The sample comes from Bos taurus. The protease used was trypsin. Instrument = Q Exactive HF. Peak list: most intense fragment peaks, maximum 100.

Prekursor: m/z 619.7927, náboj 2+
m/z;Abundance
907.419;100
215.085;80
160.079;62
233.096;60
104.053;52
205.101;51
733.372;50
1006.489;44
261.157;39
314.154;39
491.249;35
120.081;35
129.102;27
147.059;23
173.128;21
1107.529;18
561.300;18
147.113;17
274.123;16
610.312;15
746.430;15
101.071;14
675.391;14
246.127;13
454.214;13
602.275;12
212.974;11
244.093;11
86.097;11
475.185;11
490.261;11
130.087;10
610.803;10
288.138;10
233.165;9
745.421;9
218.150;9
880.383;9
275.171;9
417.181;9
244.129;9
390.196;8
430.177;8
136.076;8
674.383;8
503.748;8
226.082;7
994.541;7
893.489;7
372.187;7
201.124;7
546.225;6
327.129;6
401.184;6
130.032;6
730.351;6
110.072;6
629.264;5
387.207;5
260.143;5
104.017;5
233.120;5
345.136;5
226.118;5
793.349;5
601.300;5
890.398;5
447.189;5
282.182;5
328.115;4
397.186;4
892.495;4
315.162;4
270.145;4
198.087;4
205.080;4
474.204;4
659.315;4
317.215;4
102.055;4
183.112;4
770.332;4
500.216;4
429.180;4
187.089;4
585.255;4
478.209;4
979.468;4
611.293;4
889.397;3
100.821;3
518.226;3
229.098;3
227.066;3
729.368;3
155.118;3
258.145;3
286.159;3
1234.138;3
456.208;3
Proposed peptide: MTVC(pam)LETENK (confidence 99%)
Monoisotopic mass: 1237.5683 Da; Precursor mass error: +2.1 ppm; Share of listed intensity explained: 60%; Taxon: Bos taurus; Observed mass: 1237.571 Da
Interpreted peaks: 86.097 immonium L/I, 102.055 immonium E, 104.053 immonium M, 129.102 y1-H2O, 130.087 y1-NH3, 147.113 y1, 173.128 int(TV-CO), 183.112 int(TV-H2O), 201.124 int(TV), 205.101 a2, 215.085 b2-H2O, 233.096 b2, 244.129 y2-NH3, 246.127 int(VC(pam)-CO), 260.143 int(C(pam)L-CO), 261.157 y2, 274.123 int(VC(pam)), 288.138 int(C(pam)L), 314.154 b3-H2O, 372.187 y3-H2O, 387.207 int(VC(pam)L), 390.196 y3, 417.181 int(C(pam)LE), 454.214 y7^2+, 491.249 y4, 503.748 y8^2+, 518.226 int(C(pam)LET), 602.275 y5-H2O, 733.372 y6, 890.398 y7-NH3, 907.419 y7, 1006.489 y8, 1107.529 y9
Likely also present: QDTFALASQQK [z=2] - 244.093 b2, 275.171 y2, 490.261 y4, 561.300 y5, 674.383 y6, 745.421 y7, 892.495 y8